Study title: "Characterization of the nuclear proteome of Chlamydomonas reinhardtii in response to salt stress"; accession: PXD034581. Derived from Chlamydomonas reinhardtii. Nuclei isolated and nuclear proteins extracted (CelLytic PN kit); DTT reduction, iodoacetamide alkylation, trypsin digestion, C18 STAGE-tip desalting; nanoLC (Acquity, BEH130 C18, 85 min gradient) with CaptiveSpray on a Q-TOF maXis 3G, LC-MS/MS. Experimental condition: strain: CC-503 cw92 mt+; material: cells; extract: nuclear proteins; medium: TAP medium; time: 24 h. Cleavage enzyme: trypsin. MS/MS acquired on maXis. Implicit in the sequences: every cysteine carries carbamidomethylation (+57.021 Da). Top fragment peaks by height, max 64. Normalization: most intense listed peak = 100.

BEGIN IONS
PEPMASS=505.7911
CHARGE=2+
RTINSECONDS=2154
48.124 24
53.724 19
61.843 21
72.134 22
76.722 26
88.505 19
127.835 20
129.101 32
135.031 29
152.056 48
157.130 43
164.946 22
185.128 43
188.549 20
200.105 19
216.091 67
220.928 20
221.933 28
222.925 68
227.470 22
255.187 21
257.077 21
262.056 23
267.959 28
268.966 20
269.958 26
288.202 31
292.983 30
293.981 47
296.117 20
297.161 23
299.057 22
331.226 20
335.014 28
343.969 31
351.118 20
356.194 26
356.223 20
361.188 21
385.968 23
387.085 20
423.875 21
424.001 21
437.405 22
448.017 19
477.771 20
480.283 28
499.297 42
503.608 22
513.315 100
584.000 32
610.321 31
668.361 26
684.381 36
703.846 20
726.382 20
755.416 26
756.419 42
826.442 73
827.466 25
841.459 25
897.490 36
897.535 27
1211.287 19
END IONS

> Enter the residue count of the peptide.
10 residues in total.

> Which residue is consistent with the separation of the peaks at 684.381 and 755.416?
The distance between the peaks is 71.035, which fits the residue mass of alanine (A), 71.037.

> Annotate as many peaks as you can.
288.202 y2, 513.315 y4, 684.381 y6, 755.416 y7, 826.442 y8, 897.490 y9, 185.128 b2, 610.321 y5-NH3, 157.130 a2

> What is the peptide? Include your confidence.
IAAAGNPQIR (99%)

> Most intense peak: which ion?
m/z 513.315, ion y4, the last 4 residues (PQIR), charge 1+.